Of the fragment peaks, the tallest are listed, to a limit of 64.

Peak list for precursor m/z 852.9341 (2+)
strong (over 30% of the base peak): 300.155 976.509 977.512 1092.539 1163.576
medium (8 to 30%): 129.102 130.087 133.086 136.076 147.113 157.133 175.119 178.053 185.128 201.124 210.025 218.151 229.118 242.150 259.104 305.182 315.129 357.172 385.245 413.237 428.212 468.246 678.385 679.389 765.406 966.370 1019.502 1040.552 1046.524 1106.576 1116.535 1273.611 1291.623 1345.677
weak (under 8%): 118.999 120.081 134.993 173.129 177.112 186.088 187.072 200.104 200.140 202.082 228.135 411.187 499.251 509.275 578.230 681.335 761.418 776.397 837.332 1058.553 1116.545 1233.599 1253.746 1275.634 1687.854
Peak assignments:
ion	m/z
F immonium	120.081
y1-H2O	129.102
y1-NH3	130.087
y1	147.113
y2-H2O	200.140
y2-NH3	201.124
y2	218.151
b9	1116.545
y10	1163.576
y11-NH3	1275.634
Best hit: RQQELFENALEEAK
Conf.: 90%
Also possible: -
Modifications: none | Elemental formula: C73H117N21O26 | Precursor error: +3.4 ppm | Neutral mass: 1703.854 Da

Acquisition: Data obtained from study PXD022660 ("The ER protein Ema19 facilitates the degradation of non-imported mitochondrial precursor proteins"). Organisms in this study: Chlamydomonas reinhardtii and Saccharomyces cerevisiae. Conditions of this sample: material: cell lysate; medium: full medium with 2% glucose; extract: GFP-Trap co-immunoprecipitation, on-bead tryptic digest. The sample was digested using trypsin. Data were collected on Q Exactive HF. These are deconvoluted peaks, so an ion of higher charge, the precursor included, can appear at its 1+ m/z.